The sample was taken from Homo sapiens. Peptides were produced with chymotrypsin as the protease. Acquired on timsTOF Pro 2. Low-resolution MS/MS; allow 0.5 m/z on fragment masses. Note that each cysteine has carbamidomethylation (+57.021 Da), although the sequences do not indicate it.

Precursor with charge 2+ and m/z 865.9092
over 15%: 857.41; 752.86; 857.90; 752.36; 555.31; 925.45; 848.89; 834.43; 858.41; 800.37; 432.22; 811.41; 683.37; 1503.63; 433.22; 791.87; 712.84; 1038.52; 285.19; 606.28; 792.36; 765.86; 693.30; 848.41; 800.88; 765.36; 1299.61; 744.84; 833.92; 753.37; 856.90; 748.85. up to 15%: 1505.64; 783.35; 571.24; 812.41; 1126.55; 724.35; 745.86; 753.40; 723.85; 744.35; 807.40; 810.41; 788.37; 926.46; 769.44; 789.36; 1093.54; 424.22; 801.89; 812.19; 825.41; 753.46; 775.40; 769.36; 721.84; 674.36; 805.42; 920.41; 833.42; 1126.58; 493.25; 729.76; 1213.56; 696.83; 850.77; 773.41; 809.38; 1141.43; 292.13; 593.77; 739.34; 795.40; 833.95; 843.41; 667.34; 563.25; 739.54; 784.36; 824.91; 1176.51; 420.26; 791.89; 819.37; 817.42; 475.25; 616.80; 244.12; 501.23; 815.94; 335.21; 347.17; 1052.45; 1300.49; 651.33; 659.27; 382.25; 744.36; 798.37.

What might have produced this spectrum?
{"NLGM[+15.9949]SSSLNQQGAHSAL": 0.99}

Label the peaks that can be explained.
b3 285.19, b4 432.22, b5-H2O 501.23, y6 555.31, b6 606.28, y7 683.37, b7 693.30, y14++ 723.85, y15++ 752.36, b8-H2O 788.37, b16++ 800.37, y8 811.41, precursor-H2O++ 856.90, b9 920.41, y9 925.45, y9 isotope 926.46, y10 1038.52, b11 1176.51, y13 1299.61, y13 isotope 1300.49, y15 1503.63

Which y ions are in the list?
y6, y7, y8, y9, y10, y13, y14 and y15.

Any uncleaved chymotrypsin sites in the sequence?
2 skipped, after L2 and L8.

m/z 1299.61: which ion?
The identity of the m/z 1299.61 peak is y13: the last 13 residues (SSSLNQQGAHSAL), charge 1+.